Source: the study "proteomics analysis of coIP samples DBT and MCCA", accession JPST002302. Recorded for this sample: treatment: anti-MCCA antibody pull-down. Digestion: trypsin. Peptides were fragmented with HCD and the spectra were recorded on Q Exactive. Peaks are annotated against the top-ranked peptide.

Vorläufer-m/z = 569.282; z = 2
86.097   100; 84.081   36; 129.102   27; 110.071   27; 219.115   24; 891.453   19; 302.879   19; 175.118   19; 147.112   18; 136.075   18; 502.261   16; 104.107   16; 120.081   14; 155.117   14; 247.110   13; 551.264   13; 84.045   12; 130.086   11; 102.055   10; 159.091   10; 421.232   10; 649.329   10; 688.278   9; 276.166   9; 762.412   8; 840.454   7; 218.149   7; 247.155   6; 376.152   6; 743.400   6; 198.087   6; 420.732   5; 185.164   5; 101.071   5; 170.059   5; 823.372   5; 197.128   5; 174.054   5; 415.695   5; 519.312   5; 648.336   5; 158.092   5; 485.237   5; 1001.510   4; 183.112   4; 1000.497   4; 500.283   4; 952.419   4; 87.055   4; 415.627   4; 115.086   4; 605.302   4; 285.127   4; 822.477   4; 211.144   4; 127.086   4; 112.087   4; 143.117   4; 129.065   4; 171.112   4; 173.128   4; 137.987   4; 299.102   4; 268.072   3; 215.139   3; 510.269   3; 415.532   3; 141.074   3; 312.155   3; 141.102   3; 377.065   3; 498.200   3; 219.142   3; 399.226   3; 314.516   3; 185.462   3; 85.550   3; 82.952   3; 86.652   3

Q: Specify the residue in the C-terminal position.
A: R = arginine.

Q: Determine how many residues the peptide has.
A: A total of 9 residues.

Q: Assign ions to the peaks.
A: {"86.097": "imm. L/I", "219.115": "a2", "891.453": "y7", "175.118": "y1", "502.261": "y4", "120.081": "imm. F", "247.110": "b2", "84.045": "imm. E-18", "102.055": "imm. E", "649.329": "y5", "276.166": "y2", "762.412": "y6", "376.152": "b3", "158.092": "y1-17", "485.237": "y4-17", "183.112": "b2-64", "112.087": "imm. R-17", "312.155": "b3-64"}

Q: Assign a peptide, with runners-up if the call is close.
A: M[+15.9949]VELFPETR
Probability correct: 99%
Competing matches: n/a

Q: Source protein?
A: F-box only protein 40 (Fbxo40, P62932), residues 143 to 151.

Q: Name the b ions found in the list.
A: b2 and b3.